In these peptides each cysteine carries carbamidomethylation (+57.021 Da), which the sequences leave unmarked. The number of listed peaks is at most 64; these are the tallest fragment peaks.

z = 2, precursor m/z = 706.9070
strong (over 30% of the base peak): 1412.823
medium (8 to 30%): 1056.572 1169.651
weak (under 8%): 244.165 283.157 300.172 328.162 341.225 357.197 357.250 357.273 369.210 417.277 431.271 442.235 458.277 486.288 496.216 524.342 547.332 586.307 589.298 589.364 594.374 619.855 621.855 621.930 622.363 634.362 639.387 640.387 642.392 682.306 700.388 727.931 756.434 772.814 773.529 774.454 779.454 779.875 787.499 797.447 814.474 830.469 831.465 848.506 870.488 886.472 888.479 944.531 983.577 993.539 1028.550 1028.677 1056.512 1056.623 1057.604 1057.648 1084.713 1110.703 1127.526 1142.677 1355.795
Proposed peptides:
* GLWLFRGPEIPK (firm)
PTMs: none
Molecular formula: C69H105N17O15
Calculated mass: 1411.7976 Da
Matched intensity: 21%
Backbone bonds with an ion: 7 of 11
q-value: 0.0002
Residues whose order the peaks leave open: L4-G7, P11-K12
Peak annotations: 244.165 -> y2 | 357.197 -> b3 | 357.250 -> y3 | 486.288 -> y4 | 621.855 -> y10^2 | 622.363 -> y6-18 | 779.454 -> y7-17 | 830.469 -> b7 | 1056.572 -> b9 | 1056.623 -> y9 | 1169.651 -> b10 | 1355.795 -> y11

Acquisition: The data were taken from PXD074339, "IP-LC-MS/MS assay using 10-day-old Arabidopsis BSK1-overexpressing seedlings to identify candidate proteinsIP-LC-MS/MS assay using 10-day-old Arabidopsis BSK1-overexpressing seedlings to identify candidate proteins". The sample analysed here came from Arabidopsis thaliana. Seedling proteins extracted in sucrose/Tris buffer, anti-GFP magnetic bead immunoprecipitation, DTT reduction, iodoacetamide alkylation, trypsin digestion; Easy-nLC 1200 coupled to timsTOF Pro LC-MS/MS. Experimental condition: material: seedlings; time: 10 days; extract: anti-GFP immunoprecipitation. Protease used: trypsin. The measurements used timsTOF Pro as the mass spectrometer and CID for fragmentation.